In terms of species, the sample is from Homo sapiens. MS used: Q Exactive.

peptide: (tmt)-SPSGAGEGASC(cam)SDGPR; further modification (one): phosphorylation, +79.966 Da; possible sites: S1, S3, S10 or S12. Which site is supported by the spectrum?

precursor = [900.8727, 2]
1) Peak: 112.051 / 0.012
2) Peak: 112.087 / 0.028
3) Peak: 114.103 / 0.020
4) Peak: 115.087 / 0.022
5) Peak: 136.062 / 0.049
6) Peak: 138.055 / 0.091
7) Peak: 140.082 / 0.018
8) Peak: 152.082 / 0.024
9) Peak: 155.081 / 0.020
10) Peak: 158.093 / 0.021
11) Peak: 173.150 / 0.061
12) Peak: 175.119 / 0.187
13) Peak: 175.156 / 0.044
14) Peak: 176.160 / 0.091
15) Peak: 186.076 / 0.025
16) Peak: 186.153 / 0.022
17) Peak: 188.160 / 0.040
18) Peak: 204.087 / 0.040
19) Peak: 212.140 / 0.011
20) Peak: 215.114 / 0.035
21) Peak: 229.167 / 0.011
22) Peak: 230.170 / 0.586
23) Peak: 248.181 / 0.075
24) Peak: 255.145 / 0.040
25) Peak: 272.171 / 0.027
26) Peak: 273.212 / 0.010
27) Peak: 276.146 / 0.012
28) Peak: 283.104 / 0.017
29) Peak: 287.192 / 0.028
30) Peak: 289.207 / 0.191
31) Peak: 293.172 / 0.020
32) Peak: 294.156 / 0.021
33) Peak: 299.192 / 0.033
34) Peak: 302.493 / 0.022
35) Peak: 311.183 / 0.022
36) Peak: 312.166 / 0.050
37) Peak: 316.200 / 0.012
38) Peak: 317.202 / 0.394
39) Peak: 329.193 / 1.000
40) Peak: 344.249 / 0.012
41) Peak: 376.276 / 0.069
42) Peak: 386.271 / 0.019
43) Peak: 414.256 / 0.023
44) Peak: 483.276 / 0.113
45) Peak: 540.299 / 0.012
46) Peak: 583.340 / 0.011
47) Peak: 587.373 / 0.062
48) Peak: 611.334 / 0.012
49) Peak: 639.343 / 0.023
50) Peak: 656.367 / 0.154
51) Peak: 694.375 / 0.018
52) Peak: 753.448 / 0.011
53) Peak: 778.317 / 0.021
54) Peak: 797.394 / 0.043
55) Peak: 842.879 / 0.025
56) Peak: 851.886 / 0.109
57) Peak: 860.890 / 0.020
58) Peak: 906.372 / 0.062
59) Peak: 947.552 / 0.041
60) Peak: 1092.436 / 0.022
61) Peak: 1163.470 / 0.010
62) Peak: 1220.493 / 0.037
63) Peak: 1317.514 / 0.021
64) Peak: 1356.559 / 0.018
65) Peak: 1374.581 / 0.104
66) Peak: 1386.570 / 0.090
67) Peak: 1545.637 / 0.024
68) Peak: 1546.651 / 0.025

ion(s): b1 at 317.202 and b2 at 414.256 | fits: S3 | does not fit: S1. S3, not S10, is consistent with y7 at 778.317, y9 at 906.372 and y13 at 1220.493. y9 at 906.372, y11 at 1092.436 and y13 at 1220.493 can be matched with the modification on S3, but not with it on S12. The site is S3, and the peptide is written (tmt)-SPS(ph)GAGEGASC(cam)SDGPR.

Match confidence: 0.98
Matched peaks: 112.087 [immonium R-NH3], 155.081 [internal GP], 158.093 [y1-NH3], 175.119 [y1], 230.170 [intact tag], 255.145 [y2-NH3], 272.171 [y2], 289.207 [a1], 311.183 [y3-H2O], 312.166 [y3-NH3], 317.202 [b1], 329.193 [y3], 414.256 [b2], 483.276 [b3-H3PO4], 540.299 [b4-H3PO4], 611.334 [b5-H3PO4], 778.317 [y7], 797.394 [b7-H3PO4], 851.886 [prec-H3PO4²⁺], 906.372 [y9], 1092.436 [y11], 1163.470 [y12], 1220.493 [y13], 1374.581 [b13-H3PO4], 1386.570 [y15-H3PO4]